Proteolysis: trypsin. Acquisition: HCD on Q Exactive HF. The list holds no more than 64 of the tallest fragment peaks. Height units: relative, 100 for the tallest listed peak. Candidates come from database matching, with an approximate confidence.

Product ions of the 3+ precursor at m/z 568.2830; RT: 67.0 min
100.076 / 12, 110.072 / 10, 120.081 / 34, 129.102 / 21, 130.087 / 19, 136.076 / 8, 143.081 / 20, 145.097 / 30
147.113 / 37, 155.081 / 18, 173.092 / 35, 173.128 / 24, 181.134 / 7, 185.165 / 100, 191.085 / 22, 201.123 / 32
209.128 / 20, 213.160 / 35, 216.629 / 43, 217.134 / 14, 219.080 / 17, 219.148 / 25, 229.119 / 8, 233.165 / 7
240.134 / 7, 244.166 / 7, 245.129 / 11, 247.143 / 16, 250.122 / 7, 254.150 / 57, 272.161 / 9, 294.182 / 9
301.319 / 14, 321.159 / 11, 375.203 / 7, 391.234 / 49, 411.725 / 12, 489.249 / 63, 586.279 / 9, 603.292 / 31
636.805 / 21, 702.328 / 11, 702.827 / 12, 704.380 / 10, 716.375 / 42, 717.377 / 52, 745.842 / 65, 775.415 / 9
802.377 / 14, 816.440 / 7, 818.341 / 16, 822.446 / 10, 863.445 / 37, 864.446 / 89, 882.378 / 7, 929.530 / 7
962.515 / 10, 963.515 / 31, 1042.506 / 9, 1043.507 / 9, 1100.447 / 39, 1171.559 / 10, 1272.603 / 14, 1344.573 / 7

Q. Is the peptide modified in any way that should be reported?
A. No, none to report.

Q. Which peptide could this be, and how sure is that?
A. VLSMTETCRYQPFK
Reliability: 0.99

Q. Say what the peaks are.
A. 147.113 [y_1], 294.182 [y_2], 391.234 [y_3], 1042.506 [y_8], 1171.559 [y_9], 586.279 [y_9++], 1272.603 [y_10], 636.805 [y_10++], 702.328 [y_11++], 745.842 [y_12++], 802.377 [y_13++], 213.160 [b_2], 129.102 [y_1-H2O], 130.087 [y_1-NH3], 185.165 [a_2], 120.081 [imm. F], 136.076 [imm. Y], 702.827 [y_11++ 13C], 1043.507 [y_8 13C]

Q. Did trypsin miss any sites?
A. 1 (after R9).

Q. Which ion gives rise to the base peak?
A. m/z 185.165 = a_2; the first 2 residues (VL), charge 1+, minus CO.